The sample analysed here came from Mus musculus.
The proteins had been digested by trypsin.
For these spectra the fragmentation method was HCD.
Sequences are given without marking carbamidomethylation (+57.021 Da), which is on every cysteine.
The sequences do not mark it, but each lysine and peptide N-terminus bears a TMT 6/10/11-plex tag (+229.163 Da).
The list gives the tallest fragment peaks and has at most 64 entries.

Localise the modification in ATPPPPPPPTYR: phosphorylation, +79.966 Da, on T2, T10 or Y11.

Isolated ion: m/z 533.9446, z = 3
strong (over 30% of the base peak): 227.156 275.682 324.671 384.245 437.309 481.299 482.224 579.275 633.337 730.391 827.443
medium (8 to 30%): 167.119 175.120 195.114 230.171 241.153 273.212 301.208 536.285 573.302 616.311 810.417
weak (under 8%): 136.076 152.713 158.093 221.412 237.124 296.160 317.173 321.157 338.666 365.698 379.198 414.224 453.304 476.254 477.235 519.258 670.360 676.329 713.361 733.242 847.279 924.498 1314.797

Checked against b3 at 579.275, y6 at 730.391 and y7 at 827.443: T2 fits, no fit for T10. Modification at T2 explains b3 at 579.275, y6 at 730.391 and y7 at 827.443; modification at Y11 does not. It is on T2, making the peptide AT(+79.97)PPPPPPPTYR.

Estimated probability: 99%
Peak annotations:
- imm(Y), 136.076
- y1-NH3, 158.093
- PP-CO internal, 167.119
- y1, 175.120
- PP internal, 195.114
- tag ion, 230.171
- a1, 273.212
- PPT internal, 296.160
- b1, 301.208
- y5++, 317.173
- y2-NH3, 321.157
- y6++, 365.698
- b2-H3PO4, 384.245
- y7++, 414.224
- b3-H3PO4, 481.299
- b2, 482.224
- y4-NH3, 519.258
- y4, 536.285
- b3, 579.275
- y5-NH3, 616.311
- y5, 633.337
- b4, 676.329
- y6-NH3, 713.361
- y6, 730.391
- y7-NH3, 810.417
- y7, 827.443
- y8, 924.498